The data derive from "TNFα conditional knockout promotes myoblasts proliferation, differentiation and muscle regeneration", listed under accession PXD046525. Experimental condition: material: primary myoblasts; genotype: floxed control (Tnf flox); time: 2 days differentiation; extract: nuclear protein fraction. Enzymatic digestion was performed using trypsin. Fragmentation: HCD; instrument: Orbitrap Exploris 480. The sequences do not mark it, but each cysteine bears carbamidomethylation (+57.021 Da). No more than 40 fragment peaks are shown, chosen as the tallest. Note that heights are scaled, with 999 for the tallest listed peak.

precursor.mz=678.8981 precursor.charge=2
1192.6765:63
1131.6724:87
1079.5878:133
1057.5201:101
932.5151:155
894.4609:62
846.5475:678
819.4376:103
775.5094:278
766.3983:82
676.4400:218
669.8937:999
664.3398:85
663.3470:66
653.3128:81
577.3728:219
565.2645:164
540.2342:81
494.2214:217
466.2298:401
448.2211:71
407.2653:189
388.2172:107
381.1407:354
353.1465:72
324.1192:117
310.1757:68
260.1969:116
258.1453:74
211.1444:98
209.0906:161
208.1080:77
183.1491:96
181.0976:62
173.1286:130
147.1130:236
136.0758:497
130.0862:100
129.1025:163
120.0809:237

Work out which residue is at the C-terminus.
Lysine (K)

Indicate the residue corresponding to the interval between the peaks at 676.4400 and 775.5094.
The observed gap, 99.0694, agrees with the residue mass of valine (V), 99.0684.

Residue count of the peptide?
Peptide length = 13 residues.

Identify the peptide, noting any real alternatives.
#1 QPDGIAVVGIFLK | 99%

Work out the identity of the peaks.
  120.0809 immonium F
  129.1025 y1-H2O+
  130.0862 y1-NH3+
  147.1130 y1+
  208.1080 b2-H2O+
  209.0906 b2-NH3+
  260.1969 y2+
  324.1192 b3-NH3+
  381.1407 b4-NH3+
  407.2653 y3+
  494.2214 b5-NH3+
  565.2645 b6-NH3+
  577.3728 y5+
  663.3470 b7-H2O+
  669.8937 prec-H2O++
  676.4400 y6+
  775.5094 y7+
  819.4376 b9-H2O+
  846.5475 y8+
  932.5151 b10-H2O+
  1079.5878 b11-H2O+
  1131.6724 y11+
  1192.6765 b12-H2O+

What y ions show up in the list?
y1, y2, y3, y5, y6, y7, y8 and y11.

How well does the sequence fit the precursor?
Taking 678.8979 as the calculated m/z, the error equals +0.3 ppm.

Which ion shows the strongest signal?
mz=669.8937; ion=prec-H2O++; description=the whole peptide after loss of water

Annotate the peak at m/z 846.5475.
The ion y8+ accounts for m/z 846.5475: the last 8 residues (AVVGIFLK), charge 1+.